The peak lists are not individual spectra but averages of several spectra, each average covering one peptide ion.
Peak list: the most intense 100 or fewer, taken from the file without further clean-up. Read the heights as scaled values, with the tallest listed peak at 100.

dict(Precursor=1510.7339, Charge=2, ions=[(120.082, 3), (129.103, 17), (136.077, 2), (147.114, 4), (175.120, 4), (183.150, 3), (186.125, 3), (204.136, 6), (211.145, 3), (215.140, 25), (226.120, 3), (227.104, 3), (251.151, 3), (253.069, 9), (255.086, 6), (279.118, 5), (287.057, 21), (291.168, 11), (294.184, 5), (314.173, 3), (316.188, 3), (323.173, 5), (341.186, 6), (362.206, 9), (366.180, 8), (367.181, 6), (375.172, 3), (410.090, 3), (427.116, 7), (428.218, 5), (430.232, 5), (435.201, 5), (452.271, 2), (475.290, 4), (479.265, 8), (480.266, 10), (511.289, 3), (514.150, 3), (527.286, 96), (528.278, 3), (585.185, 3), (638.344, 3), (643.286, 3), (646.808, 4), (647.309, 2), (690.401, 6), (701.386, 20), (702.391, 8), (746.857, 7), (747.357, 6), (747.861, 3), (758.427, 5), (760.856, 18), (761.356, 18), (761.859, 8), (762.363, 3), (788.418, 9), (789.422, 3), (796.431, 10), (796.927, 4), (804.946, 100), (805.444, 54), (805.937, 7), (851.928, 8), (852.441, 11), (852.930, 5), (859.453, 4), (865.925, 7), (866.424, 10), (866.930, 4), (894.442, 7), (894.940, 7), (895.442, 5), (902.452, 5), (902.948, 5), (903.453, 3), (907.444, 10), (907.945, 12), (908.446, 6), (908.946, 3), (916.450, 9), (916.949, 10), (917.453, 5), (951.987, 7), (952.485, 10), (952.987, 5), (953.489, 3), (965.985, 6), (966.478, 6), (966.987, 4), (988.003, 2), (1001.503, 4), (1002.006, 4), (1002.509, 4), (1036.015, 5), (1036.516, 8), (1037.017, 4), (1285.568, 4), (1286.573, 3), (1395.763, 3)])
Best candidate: YRDERYPPQSPMPLTVAC(+57.02)ASPELASGK
Est. probability: 99%
Mods: carbamidomethylation on C18; Cleavages seen: 13 of 26; Order not shown by the fragments: Y1-D3, E4-L14, P21-E22
Marked peaks: 147.114 (y(1)+); 204.136 (y(2)+); 291.168 (y(3)+); 362.206 (y(4)+); 475.290 (y(5)+); 701.386 (y(7)+); 788.418 (y(8)+); 859.453 (y(9)+); 435.201 (b(3)+); 865.925 (b(14)++); 916.450 (b(15)++); 965.985 (b(16)++); 1001.503 (b(17)++); 129.103 (y(1)-H2O+); 186.125 (y(2)-H2O+); 907.444 (b(15)-H2O++); 136.077 (imm(Y)); 702.391 (y(7)+ isotope); 789.422 (y(8)+ isotope); 866.424 (b(14)++ isotope); 866.930 (b(14)++ 2nd isotope); 907.945 (b(15)-H2O++ isotope); 908.446 (b(15)-H2O++ 2nd isotope); 908.946 (b(15)-H2O++ 3rd isotope); 916.949 (b(15)++ isotope); 917.453 (b(15)++ 2nd isotope); 966.478 (b(16)++ isotope); 966.987 (b(16)++ 2nd isotope); 1002.006 (b(17)++ isotope); 1002.509 (b(17)++ 2nd isotope)

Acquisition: The origin of the sample is Escherichia coli. Fragmentation method: HCD.